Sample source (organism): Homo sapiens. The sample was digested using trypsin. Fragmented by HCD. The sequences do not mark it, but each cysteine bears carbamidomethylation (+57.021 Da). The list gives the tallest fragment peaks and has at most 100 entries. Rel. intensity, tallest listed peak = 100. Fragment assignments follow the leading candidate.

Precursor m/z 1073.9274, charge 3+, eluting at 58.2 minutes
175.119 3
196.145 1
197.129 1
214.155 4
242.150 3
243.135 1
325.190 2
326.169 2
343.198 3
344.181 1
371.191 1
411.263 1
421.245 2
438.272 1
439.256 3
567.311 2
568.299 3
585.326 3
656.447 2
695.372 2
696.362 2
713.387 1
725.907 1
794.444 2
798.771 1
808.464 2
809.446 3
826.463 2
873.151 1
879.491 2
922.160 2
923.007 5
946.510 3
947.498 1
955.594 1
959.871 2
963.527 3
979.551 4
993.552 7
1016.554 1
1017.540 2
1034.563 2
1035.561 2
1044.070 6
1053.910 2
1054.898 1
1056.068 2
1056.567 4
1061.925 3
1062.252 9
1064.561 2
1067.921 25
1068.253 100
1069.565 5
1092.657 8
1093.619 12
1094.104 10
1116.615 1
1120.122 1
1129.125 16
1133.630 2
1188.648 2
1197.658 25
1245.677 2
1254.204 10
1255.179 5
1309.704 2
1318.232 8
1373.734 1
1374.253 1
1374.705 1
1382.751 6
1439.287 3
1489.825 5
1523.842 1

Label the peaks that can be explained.
- 175.119: y1
- 214.155: a2
- 242.150: b2
- 243.135: int(LE)
- 325.190: b3-H2O
- 326.169: b3-NH3
- 343.198: b3
- 344.181: int(TLE)
- 371.191: int(LEQ)
- 438.272: b4-H2O
- 439.256: b4-NH3
- 567.311: b10²⁺
- 568.299: b5-NH3
- 585.326: b5
- 656.447: y6
- 695.372: b6-H2O
- 696.362: b6-NH3
- 713.387: b6
- 725.907: y13²⁺
- 794.444: y14²⁺
- 808.464: b7-H2O
- 809.446: b7-NH3
- 826.463: b7
- 879.491: y16²⁺
- 923.007: y17²⁺
- 946.510: b8-NH3
- 955.594: y9
- 963.527: b8
- 979.551: y18²⁺
- 1016.554: b9-H2O
- 1017.540: b9-NH3
- 1034.563: b9
- 1035.561: y19-NH3²⁺
- 1044.070: y19²⁺
- 1064.561: b19²⁺
- 1067.921: prec-H2O³⁺
- 1068.253: prec-NH3³⁺
- 1092.657: y10
- 1093.619: y20²⁺
- 1116.615: b10-NH3
- 1120.122: y21-H2O²⁺
- 1129.125: y21²⁺
- 1133.630: b10
- 1188.648: y22-H2O²⁺
- 1197.658: y22²⁺
- 1245.677: y23-NH3²⁺
- 1254.204: y23²⁺
- 1309.704: y24-NH3²⁺
- 1318.232: y24²⁺
- 1373.734: y25-H2O²⁺
- 1374.253: y25-NH3²⁺
- 1382.751: y25²⁺
- 1439.287: y26²⁺
- 1489.825: y27²⁺

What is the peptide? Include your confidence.
QLTLEQLHAVEISAVHSRDHGLEVLGLVR, 99%

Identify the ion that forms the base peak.
Ion prec-NH3³⁺ is the peak at m/z 1068.253: the whole peptide after loss of ammonia.

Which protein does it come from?
Tudor-interacting repair regulator protein (NUDT16L1, Q9BRJ7), residues 116 to 144.